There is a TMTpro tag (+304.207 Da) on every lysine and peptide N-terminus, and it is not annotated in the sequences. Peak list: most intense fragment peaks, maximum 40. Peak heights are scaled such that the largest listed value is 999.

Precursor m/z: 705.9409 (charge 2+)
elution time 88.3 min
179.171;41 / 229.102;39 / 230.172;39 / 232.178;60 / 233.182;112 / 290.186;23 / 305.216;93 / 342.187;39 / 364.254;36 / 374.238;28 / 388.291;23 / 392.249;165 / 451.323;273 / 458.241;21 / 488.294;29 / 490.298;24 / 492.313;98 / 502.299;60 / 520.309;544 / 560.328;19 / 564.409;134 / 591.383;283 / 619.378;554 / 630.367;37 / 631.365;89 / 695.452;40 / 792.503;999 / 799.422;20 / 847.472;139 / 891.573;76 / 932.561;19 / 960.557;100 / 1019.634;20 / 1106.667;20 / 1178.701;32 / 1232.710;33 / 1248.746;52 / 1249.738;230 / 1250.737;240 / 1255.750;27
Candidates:
1) SQVPMIK (0.99)
PTMs: only the fixed ones | Molecular formula: C51[13C]14H113N11[15N]4O16S | Calculated monoisotopic mass: 1409.8562 Da | Precursor error: +7.9 ppm | Backbone bonds with an ion: 6 of 6 | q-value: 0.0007 | Protein match: TNF receptor-associated factor 3 (Traf3, Q60803) | Protein's organism: Mus musculus | Precursor neutral mass: 1409.867 Da
Fragment ions:
179.171;41 "?" / 229.102;39 "int(PM)" / 230.172;39 "?" / 232.178;60 "?" / 233.182;112 "?" / 290.186;23 "?" / 305.216;93 "whole tag" / 342.187;39 "int(PMI)" / 364.254;36 "a1" / 374.238;28 "?" / 388.291;23 "?" / 392.249;165 "b1" / 451.323;273 "y1" / 458.241;21 "?" / 488.294;29 "?" / 490.298;24 "?" / 492.313;98 "a2" / 502.299;60 "b2-18" / 520.309;544 "b2" / 560.328;19 "?" / 564.409;134 "y2" / 591.383;283 "a3" / 619.378;554 "b3" / 630.367;37 "?" / 631.365;89 "?" / 695.452;40 "y3" / 792.503;999 "y4" / 799.422;20 "?" / 847.472;139 "b5" / 891.573;76 "y5" / 932.561;19 "a6" / 960.557;100 "b6" / 1019.634;20 "y6" / 1106.667;20 "?" / 1178.701;32 "?" / 1232.710;33 "?" / 1248.746;52 "?" / 1249.738;230 "?" / 1250.737;240 "?" / 1255.750;27 "?"

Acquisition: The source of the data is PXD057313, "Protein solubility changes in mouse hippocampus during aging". Origin (species): Mus musculus. The study examines how protein solubility changes in the mouse hippocampus during aging, profiling soluble and insoluble protein fractions. Samples from different ages and fractions were labelled with 18-plex TMT, pooled, and fractionated by basic pH reverse phase chromatography, so each run holds all conditions. Conditions of this sample: run type: fraction series; material: hippocampus; fraction: 8. The proteins were cleaved with trypsin. Spectra were acquired by HCD fragmentation; the instrument was Orbitrap Exploris 480.